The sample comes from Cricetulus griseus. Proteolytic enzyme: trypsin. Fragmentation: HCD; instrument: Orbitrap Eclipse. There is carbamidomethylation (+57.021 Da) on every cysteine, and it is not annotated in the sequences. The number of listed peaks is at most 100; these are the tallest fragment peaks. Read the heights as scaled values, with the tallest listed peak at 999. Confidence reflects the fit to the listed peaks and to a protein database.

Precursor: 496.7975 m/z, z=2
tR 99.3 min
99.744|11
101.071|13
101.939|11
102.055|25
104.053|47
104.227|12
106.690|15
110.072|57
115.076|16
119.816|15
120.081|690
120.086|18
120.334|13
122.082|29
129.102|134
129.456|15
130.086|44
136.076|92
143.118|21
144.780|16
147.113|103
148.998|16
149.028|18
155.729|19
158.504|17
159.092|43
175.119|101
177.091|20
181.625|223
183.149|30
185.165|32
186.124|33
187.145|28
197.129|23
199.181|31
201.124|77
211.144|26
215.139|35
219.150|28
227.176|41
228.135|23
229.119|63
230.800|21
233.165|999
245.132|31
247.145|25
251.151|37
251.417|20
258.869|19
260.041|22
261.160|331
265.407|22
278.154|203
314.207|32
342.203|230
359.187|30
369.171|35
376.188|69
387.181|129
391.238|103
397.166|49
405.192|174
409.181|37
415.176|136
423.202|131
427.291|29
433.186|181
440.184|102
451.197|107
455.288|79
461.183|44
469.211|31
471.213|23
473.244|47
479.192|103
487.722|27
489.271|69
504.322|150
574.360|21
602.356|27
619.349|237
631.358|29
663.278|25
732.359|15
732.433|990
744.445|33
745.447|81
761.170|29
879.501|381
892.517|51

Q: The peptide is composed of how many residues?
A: Number of residues: 8.

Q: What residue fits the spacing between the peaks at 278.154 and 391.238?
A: The difference is 113.084, which corresponds to leucine or isoleucine (L/I), residue mass 113.084.

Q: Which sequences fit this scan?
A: LFLDILMK
Match probability: 0.99
Next best: -

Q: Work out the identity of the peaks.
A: imm. M 104.053; imm. F 120.081; y1-H2O 129.102; y1-NH3 130.086; y1 147.113; internal IL-CO 199.181; internal LD-CO 201.124; internal IL 227.176; internal LD 229.119; a2 233.165; internal LM 245.132; b2 261.160; y2 278.154; internal LDI 342.203; internal FLD 376.188; y3 391.238; internal LDIL 455.288; internal DILM 473.244; b4 489.271; y4 504.322; a5 574.360; b5 602.356; y5 619.349; y6 732.433; y7 879.501

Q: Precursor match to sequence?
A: With a calculated m/z of 496.7961, the error comes to +2.8 ppm.